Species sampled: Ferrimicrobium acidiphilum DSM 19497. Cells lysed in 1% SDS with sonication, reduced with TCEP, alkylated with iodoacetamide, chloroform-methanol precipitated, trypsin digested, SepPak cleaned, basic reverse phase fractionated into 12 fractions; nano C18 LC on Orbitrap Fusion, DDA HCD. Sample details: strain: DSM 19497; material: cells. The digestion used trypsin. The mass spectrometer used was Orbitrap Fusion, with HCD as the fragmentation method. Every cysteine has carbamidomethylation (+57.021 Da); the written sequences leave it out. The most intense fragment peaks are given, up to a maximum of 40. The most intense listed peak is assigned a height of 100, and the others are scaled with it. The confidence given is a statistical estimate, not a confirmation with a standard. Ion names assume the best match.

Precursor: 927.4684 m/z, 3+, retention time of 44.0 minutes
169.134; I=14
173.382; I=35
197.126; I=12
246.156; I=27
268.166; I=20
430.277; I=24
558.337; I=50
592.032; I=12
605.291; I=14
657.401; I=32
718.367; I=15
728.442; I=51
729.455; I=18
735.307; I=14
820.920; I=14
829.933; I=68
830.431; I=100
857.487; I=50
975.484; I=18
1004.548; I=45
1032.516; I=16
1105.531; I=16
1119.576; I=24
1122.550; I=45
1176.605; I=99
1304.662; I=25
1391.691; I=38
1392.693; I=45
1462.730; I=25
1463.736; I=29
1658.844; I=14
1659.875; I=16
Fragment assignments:
  246.156 y2 +AR
  430.277 y4 +AI
  558.337 y5 +Q
  657.401 y6 +V
  728.442 y7 +A
  857.487 y8 +E
  1004.548 y9 +F
  1119.576 y10 +D
  1176.605 y11 +G
  1304.662 y12 +Q
  1391.691 y13 +S
  1462.730 y14 +A
  1658.844 y16 +PV
  829.933 y16 2+
  605.291 b5
  718.367 b6 +I
  975.484 b9 +EAG
  1122.550 b10 +F
  820.920 y16-H2O 2+
  1105.531 b10-NH3
  268.166 int PVA
  830.431 y16 2+ iso1
  1392.693 y13 iso1
  1463.736 y14 iso1
Hits:
- LNVDYIEAGFPVASQGDFEAVQAIAR (99%)
Mods: none; Molecular formula: C125H190N32O40; Calculated mass: 2779.3817 Da; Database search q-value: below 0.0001; Species: Ferrimicrobium acidiphilum